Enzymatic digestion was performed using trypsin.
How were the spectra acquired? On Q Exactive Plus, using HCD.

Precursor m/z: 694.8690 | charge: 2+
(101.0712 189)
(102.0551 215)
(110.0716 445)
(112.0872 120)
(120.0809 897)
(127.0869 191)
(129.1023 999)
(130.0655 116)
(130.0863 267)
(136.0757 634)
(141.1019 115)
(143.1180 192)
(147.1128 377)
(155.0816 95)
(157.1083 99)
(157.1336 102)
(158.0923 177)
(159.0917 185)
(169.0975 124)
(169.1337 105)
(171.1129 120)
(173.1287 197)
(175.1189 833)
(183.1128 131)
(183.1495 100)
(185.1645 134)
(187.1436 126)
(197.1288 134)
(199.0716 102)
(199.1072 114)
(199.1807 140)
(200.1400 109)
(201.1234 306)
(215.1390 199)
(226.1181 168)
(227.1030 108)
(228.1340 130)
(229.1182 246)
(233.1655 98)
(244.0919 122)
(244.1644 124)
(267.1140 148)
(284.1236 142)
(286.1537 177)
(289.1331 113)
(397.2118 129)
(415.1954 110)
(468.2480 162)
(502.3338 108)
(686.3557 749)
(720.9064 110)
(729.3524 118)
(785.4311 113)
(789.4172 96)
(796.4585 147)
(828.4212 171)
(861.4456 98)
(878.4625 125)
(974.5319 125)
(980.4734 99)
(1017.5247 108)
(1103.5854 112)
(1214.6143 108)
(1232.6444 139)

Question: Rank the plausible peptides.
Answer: REELSNVLAAMR (99%)

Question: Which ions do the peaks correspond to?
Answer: 102.0551 is Imm-E | 112.0872 is Imm-R-NH3 | 157.1083 is y1-H2O | 158.0923 is y1-NH3 | 175.1189 is y1 | 286.1537 is b2 | 289.1331 is y2-NH3 | 415.1954 is b3 | 686.3557 is precursor-NH3(2+) | 729.3524 is b6 | 828.4212 is b7 | 861.4456 is y8 | 974.5319 is y9 | 1103.5854 is y10 | 1214.6143 is b11 | 1232.6444 is y11

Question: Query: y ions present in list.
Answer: y1, y8, y9, y10 and y11.

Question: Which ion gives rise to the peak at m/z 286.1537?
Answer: m/z 286.1537 is identified as b2, representing the first 2 residues (RE), charge 1+.

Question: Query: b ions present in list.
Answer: b2, b3, b6, b7 and b11.

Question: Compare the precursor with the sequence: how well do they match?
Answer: Theoretical m/z 694.8694; mass error -0.5 ppm.